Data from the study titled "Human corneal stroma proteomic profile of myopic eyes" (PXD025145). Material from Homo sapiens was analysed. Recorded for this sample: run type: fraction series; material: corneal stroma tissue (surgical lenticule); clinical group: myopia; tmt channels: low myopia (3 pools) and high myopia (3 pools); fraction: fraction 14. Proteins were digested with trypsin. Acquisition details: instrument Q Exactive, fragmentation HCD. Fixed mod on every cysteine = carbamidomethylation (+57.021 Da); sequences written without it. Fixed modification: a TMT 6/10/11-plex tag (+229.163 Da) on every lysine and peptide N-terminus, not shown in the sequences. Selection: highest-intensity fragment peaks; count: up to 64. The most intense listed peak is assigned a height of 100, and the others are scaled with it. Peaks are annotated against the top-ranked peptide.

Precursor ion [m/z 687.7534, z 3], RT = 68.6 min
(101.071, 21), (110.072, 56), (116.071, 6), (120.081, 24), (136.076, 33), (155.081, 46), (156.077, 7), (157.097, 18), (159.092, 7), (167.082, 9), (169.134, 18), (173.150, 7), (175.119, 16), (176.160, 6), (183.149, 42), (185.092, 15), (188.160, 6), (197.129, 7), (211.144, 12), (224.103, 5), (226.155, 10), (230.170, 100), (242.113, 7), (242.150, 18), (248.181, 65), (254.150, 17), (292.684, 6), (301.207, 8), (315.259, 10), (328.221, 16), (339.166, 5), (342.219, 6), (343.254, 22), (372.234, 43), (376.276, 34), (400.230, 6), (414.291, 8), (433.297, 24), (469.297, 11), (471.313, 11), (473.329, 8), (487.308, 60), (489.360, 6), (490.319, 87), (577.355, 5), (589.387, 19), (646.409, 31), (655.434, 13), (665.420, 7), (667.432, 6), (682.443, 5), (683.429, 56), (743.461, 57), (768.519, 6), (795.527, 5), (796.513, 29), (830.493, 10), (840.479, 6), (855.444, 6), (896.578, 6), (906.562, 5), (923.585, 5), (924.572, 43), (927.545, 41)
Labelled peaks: y1 = 376.276 | y2 = 433.297 | y3 = 490.319 | y4 = 589.387 | y5 = 646.409 | y6 = 743.461 | y6 2+ = 372.234 | y7 = 830.493 | y8 = 927.545 | b1 = 343.254 | b2 = 471.313 | b4 = 683.429 | b5 = 796.513 | b6 = 924.572 | b4-H2O = 665.420 | b6-H2O = 906.562 | a1 = 315.259 | a4 = 655.434 | a5 = 768.519 | a6 = 896.578 | int(PG) = 155.081 | int(GV) = 157.097 | int(PS-H2O) = 167.082 | int(PL-CO) = 183.149 | int(PS) = 185.092 | int(PL) = 211.144 | int(QP[Oxidation]) = 242.113 | int(LQ) = 242.150 | int(PGV) = 254.150 | int(PSPG) = 339.166 | immonium Q = 101.071 | cleaved tag = 230.170
Proposed sequence: LQP[Oxidation]VLQPLPSPGVGGK
Match probability: 55%
Could also be: -
Observed mass: 2060.238 Da